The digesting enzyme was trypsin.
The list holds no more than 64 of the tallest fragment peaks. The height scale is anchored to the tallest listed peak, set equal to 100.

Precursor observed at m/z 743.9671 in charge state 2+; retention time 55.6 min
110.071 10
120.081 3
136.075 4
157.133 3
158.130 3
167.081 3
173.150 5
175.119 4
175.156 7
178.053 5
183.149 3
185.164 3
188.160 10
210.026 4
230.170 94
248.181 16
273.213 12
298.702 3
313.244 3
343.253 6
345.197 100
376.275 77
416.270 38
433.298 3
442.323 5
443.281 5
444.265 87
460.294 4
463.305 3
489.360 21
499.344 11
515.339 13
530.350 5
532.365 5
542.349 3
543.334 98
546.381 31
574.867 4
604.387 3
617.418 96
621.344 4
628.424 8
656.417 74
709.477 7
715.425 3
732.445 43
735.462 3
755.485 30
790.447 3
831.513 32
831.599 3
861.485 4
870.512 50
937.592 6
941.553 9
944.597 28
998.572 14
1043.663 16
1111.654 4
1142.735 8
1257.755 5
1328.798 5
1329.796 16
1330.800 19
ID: [TMT6plex]-DVVLVDAGLK[TMT6plex]
How sure: secure, 99%
Alternatives: none
Mods: a TMT 6/10/11-plex tag on the N-terminus and a TMT 6/10/11-plex tag on K10; Elemental formula: C62[13C]8H121N13[15N]2O19; Share of listed intensity explained: 81%; Observed mass: 1485.920 Da; Order taken from the database: none
Annotation: 376.28 = y(1) +K[TMT6plex] | 489.36 = y(2) +L | 546.38 = y(3) +G | 617.42 = y(4) +A | 732.45 = y(5) +D | 831.51 = y(6) +V | 944.60 = y(7) +L | 1043.66 = y(8) +V | 1142.74 = y(9) +V | 345.20 = b(1) +[TMT6plex]-D | 444.27 = b(2) +V | 543.33 = b(3) +V | 656.42 = b(4) +L | 755.49 = b(5) +V | 870.51 = b(6) +D | 941.55 = b(7) +A | 998.57 = b(8) +G | 1111.65 = b(9) +L | 715.43 = y(5)-NH3 | 416.27 = a(2) | 515.34 = a(3) | 628.42 = a(4) | 230.17 = tag ion